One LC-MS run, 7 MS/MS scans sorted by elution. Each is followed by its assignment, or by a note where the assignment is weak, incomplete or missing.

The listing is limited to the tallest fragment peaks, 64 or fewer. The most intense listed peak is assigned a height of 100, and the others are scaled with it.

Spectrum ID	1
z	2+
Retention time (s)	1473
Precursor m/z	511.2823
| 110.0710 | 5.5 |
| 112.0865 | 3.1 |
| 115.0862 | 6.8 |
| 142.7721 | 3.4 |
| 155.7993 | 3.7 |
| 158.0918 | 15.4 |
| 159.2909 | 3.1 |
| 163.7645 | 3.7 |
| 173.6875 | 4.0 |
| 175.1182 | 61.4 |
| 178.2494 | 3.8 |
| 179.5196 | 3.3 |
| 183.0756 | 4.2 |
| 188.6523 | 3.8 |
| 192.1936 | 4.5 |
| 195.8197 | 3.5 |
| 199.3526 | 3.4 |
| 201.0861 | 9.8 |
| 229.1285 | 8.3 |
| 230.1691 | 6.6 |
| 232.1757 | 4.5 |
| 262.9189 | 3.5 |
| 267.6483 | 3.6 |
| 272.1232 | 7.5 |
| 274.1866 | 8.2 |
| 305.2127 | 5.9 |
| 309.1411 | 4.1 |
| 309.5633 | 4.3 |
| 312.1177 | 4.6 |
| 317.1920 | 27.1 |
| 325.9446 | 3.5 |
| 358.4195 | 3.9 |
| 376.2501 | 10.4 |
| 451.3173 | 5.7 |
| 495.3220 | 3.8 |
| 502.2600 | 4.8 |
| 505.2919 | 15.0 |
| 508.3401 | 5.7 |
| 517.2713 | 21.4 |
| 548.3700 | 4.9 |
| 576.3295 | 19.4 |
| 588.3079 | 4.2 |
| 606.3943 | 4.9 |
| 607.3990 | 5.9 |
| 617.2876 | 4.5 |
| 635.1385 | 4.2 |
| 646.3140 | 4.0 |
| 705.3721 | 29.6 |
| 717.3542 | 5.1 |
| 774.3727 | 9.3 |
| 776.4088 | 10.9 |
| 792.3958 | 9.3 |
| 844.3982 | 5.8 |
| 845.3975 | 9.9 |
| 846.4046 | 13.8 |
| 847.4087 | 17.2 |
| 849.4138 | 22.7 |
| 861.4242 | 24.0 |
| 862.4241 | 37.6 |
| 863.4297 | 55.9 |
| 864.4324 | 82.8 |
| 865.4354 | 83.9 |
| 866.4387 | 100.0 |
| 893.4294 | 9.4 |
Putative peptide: (tmtpro)-AEAEAAR - fair, 80%
Interpreted peaks: 175.1182 [y1]; 705.3721 [b4]; 317.1920 [y3]; 517.2713 [y5]; 576.3295 [b3]; 158.0918 [y1-NH3]; 505.2919 [b2]; 776.4088 [b5]; 376.2501 [b1]; 229.1285 [y2-NH3]; 272.1232 [int AEA]; 305.2127 [cleaved tag]; 646.3140 [y6]; 112.0865 [imm(R-NH3)]

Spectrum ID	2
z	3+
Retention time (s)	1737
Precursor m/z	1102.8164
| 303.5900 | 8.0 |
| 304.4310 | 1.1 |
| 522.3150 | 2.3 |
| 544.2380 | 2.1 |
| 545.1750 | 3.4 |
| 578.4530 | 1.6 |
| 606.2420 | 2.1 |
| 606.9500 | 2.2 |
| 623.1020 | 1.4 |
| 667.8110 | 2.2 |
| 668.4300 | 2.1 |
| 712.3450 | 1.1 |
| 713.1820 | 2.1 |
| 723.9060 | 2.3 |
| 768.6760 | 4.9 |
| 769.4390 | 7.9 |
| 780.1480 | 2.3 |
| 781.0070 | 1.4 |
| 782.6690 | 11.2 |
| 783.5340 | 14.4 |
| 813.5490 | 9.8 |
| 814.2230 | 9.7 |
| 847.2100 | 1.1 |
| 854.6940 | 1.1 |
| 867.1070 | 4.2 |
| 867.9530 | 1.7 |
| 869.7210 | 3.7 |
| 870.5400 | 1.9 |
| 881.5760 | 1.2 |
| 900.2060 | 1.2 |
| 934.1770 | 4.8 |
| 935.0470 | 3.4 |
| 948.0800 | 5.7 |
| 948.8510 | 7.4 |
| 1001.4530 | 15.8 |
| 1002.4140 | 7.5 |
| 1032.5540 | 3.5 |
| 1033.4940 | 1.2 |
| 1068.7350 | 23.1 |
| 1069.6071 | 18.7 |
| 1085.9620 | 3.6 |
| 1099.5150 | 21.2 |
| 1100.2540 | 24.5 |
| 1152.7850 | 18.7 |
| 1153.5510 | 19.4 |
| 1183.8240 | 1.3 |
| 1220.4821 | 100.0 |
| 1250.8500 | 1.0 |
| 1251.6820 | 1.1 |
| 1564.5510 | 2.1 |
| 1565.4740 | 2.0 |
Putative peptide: no confident match

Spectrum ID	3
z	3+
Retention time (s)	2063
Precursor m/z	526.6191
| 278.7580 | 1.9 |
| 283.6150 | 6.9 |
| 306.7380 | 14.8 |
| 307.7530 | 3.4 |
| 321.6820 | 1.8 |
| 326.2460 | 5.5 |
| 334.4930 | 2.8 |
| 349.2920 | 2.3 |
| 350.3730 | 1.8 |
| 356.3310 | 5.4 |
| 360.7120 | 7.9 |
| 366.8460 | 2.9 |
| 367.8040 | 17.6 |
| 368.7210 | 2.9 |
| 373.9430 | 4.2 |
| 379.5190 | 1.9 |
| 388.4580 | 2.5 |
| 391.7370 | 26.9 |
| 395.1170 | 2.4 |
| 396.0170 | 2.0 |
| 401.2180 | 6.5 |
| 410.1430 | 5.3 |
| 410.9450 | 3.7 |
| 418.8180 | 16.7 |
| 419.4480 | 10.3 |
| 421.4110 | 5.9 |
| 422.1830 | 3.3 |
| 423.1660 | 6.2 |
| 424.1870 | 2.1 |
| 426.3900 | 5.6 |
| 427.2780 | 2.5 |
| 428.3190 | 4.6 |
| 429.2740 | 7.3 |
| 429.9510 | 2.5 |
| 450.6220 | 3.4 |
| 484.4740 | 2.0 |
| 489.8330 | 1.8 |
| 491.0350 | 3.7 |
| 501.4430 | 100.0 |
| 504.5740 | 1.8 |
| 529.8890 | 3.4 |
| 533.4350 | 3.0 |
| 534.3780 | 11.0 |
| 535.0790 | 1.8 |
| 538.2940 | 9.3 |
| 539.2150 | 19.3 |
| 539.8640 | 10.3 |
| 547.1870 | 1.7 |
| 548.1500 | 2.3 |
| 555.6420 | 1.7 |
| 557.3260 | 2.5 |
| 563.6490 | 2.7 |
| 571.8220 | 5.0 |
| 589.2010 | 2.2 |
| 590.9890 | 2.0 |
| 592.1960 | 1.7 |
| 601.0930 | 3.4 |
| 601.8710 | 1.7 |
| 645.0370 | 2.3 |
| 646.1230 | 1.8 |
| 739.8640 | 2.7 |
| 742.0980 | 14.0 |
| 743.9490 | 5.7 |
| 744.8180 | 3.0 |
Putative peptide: no confident match

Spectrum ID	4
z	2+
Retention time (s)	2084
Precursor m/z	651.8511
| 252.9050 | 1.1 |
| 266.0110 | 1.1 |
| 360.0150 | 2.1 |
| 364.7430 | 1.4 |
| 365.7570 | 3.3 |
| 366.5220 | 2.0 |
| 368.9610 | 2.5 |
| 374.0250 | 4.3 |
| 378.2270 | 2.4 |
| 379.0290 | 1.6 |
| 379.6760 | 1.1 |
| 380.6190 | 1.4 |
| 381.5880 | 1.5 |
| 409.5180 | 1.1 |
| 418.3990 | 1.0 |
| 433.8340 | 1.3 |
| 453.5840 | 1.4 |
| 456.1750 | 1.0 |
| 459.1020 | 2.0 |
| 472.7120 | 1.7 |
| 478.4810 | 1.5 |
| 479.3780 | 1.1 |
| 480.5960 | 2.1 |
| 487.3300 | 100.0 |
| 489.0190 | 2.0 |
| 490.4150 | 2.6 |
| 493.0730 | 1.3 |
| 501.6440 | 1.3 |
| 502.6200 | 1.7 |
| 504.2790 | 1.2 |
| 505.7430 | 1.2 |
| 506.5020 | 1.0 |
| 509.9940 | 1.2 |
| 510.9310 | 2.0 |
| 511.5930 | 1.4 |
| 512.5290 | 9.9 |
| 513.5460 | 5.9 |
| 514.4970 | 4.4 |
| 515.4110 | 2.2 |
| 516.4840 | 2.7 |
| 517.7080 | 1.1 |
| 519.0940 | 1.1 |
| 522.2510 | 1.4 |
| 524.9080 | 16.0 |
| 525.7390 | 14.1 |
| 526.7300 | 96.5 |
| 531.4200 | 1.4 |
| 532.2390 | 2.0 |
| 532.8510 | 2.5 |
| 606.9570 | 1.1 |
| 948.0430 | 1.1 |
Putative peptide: no peptide assigned

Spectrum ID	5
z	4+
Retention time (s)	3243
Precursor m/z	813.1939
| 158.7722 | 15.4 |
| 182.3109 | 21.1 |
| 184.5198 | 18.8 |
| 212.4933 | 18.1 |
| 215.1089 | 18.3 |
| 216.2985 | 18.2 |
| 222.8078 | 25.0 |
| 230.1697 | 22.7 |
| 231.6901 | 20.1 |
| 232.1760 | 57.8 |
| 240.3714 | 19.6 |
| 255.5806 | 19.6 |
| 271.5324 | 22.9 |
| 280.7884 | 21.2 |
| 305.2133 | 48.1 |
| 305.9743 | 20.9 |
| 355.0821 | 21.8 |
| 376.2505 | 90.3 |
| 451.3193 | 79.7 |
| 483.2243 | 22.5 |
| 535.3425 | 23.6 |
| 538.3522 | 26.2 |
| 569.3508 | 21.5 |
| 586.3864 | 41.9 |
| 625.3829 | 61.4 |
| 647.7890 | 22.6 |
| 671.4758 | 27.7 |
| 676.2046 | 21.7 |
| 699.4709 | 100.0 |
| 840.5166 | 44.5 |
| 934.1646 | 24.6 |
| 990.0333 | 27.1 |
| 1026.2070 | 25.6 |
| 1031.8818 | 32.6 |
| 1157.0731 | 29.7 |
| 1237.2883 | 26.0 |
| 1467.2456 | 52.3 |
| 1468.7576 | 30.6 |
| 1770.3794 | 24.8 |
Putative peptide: no confident match

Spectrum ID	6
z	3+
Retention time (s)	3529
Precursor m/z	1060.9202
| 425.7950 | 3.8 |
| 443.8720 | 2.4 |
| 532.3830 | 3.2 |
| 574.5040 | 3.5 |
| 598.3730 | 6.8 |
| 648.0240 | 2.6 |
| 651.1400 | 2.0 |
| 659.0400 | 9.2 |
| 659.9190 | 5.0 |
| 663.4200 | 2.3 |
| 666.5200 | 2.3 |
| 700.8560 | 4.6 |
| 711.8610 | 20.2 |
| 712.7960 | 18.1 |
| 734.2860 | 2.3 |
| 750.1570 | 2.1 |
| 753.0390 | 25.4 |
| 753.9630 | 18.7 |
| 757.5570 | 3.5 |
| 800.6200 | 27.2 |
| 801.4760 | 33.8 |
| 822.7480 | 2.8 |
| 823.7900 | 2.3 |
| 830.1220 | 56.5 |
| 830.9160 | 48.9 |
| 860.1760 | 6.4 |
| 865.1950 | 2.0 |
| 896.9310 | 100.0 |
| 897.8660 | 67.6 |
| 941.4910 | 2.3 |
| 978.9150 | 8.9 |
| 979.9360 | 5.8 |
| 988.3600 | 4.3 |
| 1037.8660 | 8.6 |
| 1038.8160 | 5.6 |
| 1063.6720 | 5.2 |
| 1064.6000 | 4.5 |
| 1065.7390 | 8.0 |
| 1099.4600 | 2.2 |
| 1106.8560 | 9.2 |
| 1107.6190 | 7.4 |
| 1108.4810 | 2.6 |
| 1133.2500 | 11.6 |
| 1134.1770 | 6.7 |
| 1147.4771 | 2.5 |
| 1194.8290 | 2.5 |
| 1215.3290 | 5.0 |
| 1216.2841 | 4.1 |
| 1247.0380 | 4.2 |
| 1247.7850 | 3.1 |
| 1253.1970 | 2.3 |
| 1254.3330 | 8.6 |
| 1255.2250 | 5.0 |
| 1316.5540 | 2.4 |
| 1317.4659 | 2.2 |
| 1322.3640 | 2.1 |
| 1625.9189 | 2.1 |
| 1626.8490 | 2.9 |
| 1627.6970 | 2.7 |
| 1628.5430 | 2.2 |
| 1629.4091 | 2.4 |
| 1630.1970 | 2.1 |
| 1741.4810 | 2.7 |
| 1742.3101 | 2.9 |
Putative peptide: not identified

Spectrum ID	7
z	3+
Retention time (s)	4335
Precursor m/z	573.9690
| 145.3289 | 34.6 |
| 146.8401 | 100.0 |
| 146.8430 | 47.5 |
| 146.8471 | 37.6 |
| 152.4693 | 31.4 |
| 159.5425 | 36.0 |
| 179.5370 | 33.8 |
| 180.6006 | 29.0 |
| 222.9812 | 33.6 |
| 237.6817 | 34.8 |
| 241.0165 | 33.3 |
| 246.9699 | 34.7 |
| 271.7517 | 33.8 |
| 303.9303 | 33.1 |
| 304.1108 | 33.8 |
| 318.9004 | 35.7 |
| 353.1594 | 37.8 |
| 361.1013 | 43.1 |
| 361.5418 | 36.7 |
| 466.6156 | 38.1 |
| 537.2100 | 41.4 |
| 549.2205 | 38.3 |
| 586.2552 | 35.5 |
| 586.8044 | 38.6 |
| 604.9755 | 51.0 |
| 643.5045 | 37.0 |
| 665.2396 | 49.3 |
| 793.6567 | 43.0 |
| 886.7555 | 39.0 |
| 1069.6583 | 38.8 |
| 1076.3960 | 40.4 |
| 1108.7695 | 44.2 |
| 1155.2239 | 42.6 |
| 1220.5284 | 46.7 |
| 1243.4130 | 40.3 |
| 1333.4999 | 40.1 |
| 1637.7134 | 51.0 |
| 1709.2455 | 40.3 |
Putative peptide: no confident match

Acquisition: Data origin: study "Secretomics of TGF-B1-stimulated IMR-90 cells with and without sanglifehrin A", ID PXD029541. Species of origin: Homo sapiens. Conditioned medium (secretome) of IMR-90 fibroblasts; trypsin digestion, TMT labelling, pooling and fractionation; LC-MS/MS on an Orbitrap Fusion Lumos. Conditions of this sample: strain: IMR-90; material: lung fibroblast culture supernatant (secretome); method: TMT multiplexed, Orbitrap Fusion Lumos; extract: tryptic peptides. The protease used was trypsin.